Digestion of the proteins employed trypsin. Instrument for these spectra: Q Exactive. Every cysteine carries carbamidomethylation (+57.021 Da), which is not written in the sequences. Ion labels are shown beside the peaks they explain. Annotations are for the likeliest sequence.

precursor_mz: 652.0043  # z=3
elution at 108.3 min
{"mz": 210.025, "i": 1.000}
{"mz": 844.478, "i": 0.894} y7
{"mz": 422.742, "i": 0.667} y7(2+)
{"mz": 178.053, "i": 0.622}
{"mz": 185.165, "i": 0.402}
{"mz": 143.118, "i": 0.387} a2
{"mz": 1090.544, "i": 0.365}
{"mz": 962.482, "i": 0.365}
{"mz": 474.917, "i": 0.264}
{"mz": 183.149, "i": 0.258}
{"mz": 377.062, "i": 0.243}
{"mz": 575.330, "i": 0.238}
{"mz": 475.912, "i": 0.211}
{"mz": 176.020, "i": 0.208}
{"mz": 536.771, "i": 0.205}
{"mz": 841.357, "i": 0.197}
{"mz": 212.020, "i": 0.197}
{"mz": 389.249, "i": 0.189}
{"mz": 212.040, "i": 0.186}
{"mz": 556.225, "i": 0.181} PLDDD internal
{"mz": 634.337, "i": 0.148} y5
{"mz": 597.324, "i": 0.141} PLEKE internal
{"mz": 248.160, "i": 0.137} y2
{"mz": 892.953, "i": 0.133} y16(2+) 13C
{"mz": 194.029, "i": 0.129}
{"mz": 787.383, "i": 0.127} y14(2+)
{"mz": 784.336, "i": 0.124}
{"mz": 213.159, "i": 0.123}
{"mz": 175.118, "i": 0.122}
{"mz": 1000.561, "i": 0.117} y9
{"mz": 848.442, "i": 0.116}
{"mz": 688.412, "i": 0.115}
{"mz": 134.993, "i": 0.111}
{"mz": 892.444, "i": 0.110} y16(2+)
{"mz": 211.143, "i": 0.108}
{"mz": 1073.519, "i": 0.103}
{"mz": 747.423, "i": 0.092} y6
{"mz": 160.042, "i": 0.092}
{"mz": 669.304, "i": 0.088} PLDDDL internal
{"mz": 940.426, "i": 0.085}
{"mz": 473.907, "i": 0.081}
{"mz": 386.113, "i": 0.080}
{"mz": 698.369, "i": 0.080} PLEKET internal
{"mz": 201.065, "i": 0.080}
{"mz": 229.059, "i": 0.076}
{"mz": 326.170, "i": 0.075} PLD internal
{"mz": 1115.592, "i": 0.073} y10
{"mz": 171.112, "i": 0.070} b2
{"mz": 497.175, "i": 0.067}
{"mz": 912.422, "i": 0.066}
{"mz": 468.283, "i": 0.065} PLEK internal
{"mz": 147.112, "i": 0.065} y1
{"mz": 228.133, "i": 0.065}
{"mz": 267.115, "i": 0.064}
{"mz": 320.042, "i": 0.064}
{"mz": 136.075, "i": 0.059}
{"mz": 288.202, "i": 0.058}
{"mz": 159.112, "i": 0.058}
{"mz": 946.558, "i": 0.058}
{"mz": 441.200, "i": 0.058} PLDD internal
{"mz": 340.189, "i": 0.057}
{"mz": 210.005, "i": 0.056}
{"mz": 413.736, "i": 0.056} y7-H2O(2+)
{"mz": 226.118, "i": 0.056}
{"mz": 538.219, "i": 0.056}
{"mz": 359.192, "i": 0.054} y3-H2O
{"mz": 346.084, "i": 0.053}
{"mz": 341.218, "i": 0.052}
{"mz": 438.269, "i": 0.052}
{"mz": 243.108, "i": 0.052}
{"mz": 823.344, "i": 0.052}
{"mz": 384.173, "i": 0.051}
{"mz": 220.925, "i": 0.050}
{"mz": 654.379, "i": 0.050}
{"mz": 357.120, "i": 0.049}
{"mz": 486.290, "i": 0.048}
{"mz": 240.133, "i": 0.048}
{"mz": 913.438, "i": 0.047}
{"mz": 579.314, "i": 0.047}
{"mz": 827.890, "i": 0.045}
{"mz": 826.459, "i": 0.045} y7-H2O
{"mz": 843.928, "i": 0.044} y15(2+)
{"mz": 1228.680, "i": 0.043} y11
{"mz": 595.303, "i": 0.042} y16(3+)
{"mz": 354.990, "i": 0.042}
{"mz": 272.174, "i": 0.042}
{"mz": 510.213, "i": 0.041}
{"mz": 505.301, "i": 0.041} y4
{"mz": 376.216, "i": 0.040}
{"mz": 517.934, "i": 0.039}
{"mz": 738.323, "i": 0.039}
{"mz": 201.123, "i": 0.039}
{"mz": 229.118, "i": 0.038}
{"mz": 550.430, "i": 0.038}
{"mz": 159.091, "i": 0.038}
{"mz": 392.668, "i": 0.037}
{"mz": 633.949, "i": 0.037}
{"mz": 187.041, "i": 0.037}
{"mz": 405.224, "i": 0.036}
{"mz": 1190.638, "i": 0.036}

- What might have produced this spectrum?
  1. GIPLDDDLDGVPLEKETK, probability 99%